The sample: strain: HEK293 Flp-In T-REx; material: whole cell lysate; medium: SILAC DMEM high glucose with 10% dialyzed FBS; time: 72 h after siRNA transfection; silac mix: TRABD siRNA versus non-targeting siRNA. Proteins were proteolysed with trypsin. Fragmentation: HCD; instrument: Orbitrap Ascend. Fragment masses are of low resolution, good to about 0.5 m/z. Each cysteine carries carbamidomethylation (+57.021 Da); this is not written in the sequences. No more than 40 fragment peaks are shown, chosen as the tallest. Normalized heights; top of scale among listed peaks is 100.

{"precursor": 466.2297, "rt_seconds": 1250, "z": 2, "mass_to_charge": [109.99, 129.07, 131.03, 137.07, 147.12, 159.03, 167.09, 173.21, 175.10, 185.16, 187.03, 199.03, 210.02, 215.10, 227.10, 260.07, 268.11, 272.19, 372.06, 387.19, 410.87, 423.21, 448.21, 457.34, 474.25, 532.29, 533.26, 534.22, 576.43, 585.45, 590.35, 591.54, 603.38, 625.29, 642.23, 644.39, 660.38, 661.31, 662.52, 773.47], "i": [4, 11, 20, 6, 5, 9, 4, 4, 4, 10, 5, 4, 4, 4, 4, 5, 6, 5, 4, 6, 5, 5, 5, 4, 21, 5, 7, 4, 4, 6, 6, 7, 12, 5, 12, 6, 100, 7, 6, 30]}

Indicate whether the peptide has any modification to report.
Yes, as follows: a heavy SILAC label on R9.

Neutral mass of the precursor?
930.445 Da = 2 × (m/z − 1.00728).

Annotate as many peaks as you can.
185.16 y1+, 474.25 y4+, 603.38 y5+, 660.38 y6+, 773.47 y7+, 387.19 y7++, 159.03 b2+, 272.19 b3+, 167.09 y1-H2O+, 268.11 y2-H2O+, 642.23 y6-H2O+, 131.03 a2+, 661.31 y6+ 13C

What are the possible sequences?
SAIGEGMTR(+10)
How sure: near certain
Alternative assignments: n/a